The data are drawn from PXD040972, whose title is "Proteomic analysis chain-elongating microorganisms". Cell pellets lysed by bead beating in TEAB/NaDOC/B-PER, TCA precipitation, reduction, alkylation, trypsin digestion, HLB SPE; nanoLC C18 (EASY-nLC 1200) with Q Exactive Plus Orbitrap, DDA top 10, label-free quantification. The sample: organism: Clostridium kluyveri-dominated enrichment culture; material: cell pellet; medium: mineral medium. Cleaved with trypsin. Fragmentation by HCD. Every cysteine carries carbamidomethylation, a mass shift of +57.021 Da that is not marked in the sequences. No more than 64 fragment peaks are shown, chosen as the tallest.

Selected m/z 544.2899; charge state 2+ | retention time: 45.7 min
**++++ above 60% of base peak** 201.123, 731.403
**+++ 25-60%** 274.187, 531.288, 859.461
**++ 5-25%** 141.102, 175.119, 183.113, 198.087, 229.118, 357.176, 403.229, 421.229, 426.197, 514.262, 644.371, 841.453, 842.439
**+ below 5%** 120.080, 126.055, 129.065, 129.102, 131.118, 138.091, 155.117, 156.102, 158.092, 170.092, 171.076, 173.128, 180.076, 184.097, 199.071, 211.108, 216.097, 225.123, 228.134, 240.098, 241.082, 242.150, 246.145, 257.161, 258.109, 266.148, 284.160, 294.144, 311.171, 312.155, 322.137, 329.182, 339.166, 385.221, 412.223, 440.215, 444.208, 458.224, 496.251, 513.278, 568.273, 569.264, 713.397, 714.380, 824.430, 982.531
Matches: {"DLQSIQEVR": "99%"}
Intensity explained: 84%
Backbone bonds with an ion: 7 of 8
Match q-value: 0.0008
Observed mass: 1086.565 Da
Labelled peaks: a2 201.123, y6 731.403, y2 274.187, y4 531.288, y7 859.461, y1 175.119, y5 644.371, b2 229.118, y7-NH3 842.439, y3 403.229, y7-H2O++ 421.229, internal-QS-H2O 198.087, y4-NH3 514.262, b3 357.176, b4-H2O 426.197, y7-H2O 841.453, b3-H2O 339.166, y2-NH3 257.161, internal-QE 258.109, y4-H2O 513.278, a3 329.182, y1-NH3 158.092, internal-LQ 242.150, y4++ 266.148, y6-H2O 713.397, internal-QS 216.097, b4 444.208, internal-SIQE 458.224, b2-H2O 211.108, y6-NH3 714.380, internal-QE-H2O 240.098, y3-H2O 385.221